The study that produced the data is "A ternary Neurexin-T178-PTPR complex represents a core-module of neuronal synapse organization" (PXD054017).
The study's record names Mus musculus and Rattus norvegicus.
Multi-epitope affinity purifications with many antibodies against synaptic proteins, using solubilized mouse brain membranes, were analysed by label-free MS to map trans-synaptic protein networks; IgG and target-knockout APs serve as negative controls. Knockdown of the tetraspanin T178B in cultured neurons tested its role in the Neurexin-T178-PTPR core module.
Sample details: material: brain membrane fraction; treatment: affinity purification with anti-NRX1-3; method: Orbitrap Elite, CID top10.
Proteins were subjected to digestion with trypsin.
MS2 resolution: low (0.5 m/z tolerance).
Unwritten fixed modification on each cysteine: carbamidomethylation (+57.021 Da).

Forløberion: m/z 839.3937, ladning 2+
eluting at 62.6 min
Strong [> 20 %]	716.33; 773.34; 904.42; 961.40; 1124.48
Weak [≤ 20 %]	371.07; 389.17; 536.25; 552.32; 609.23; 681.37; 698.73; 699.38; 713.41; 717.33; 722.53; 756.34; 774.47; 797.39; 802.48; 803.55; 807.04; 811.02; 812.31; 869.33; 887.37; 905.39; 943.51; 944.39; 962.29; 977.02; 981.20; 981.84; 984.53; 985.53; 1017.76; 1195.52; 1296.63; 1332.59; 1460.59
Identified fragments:
y6	716.33
y7	773.34
y8	904.42
y9	961.40
y10	1124.48
y11	1195.52
y12	1296.63
y13 2+	722.53
b6	717.33
b8	905.39
b12	1332.59
b13	1460.59
y13-H2O 2+	713.41
b5-H2O	536.25
y6-NH3 or b6-H2O	699.38
b7-H2O or y7-NH3	756.34
b8-H2O or y8-NH3	887.37
b9-H2O or y9-NH3	944.39
y7 iso1	774.47
Ranked matches: {"FSFTAYGMGPCLQAK": "99%"}
Modifications: only the fixed ones
Monoisotopic mass: 1676.7691 Da
Mass error: +2.2 ppm
Intensity explained: 74%
Cleavages seen: 10 of 14
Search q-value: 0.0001
Measured neutral mass: 1676.773 Da